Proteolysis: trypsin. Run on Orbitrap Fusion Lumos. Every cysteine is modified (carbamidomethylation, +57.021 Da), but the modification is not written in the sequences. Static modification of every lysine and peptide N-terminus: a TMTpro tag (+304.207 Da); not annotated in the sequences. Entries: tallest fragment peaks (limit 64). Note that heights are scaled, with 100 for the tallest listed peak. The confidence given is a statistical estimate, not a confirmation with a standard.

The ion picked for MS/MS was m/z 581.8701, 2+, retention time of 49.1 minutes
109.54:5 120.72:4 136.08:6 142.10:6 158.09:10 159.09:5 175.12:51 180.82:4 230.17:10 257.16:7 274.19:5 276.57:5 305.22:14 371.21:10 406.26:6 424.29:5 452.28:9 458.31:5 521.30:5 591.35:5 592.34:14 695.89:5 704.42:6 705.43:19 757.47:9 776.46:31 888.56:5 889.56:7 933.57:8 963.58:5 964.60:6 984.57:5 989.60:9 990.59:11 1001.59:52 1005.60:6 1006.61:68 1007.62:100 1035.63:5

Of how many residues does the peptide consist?
Peptide length = 7 residues.

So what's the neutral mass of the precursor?
First m/z − 1.00728, then × 2: 1161.726 Da.

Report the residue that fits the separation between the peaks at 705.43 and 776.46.
The residue matching the gap of 71.03 is alanine (A), residue mass 71.04.

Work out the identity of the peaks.
y1 = 175.12 | y2 = 274.19 | y4 = 458.31 | y6 = 757.47 | b1 = 406.26 | b2 = 592.34 | b3 = 705.43 | b4 = 776.46 | b5 = 889.56 | y1-NH3 = 158.09 | y2-NH3 = 257.16 | internal WLA = 371.21 | immonium W = 159.09 | intact tag = 305.22

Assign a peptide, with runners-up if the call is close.
TWLALVR, probability 99%

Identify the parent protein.
Palmitoyl thioesterase CPT1C (Cpt1c, Q8BGD5), residues 149 to 155.

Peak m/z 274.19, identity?
The peak at m/z 274.19 is y2: the last 2 residues (VR), charge 1+.

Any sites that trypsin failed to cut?
No missed sites.

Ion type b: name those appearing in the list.
b1, b2, b3, b4 and b5.